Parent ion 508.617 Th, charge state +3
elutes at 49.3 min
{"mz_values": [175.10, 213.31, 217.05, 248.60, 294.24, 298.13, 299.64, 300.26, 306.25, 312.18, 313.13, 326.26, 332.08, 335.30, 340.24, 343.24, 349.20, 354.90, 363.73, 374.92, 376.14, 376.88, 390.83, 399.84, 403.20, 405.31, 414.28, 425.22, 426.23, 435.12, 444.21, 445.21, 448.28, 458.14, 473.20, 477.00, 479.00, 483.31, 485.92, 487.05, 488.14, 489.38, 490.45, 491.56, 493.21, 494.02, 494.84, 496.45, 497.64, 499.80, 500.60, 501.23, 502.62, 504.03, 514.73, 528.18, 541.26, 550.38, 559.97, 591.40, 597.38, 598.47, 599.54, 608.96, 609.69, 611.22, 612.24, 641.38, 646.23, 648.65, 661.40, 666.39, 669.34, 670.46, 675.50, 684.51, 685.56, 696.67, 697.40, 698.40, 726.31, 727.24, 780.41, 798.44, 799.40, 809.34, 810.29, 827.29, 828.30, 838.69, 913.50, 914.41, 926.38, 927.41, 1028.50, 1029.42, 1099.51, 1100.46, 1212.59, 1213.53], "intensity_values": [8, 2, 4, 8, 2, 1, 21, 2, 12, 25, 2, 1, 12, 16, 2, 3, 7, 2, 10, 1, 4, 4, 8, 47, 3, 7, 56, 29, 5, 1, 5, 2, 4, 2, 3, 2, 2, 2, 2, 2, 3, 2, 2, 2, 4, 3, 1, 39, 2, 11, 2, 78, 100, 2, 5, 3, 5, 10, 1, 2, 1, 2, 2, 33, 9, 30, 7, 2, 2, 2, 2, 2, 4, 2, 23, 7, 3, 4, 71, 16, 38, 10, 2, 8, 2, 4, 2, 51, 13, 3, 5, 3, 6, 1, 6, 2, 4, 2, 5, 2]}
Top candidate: [+229.1629]-LTGPVTDDALHR [99%]
Modified residues: a TMT 6/10/11-plex tag on the N-terminus; Calculated monoisotopic mass: 1522.8306 Da; Backbone bonds with an ion: 11 of 11; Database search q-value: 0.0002; Observed mass: 1522.829 Da
Assignments:
175.10,y1
248.60,y4++
299.64,b4++
306.25,y5++
312.18,y2
343.24,b1
363.73,y6++
390.83,b6-H2O++
399.84,b6++
414.28,y7++
425.22,y3
444.21,b2
445.21,b2 isotope
448.28,b7-H2O++
473.20,a3
496.45,y4
497.64,y4 isotope
501.23,b3
502.62,precursor-H2O+++
514.73,b8++
550.38,b9++
611.22,y5
612.24,y5 isotope
675.50,b11++
697.40,b5
698.40,b5 isotope
726.31,y6
727.24,y6 isotope
798.44,b6
799.40,b6 isotope
809.34,y7-H2O
810.29,y7-H2O isotope
827.29,y7
828.30,y7 isotope
913.50,b7
914.41,b7 isotope
926.38,y8
927.41,y8 isotope
1028.50,b8
1029.42,b8 isotope
1099.51,b9
1100.46,b9 isotope
1212.59,b10
1213.53,b10 isotope

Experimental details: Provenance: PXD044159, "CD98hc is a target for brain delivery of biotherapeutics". The specimen is from Homo sapiens. The protease used was trypsin. The mass spectrometer used was Orbitrap Fusion, with CID as the fragmentation method. Fragments were measured at unit resolution, so match them within 0.5 m/z.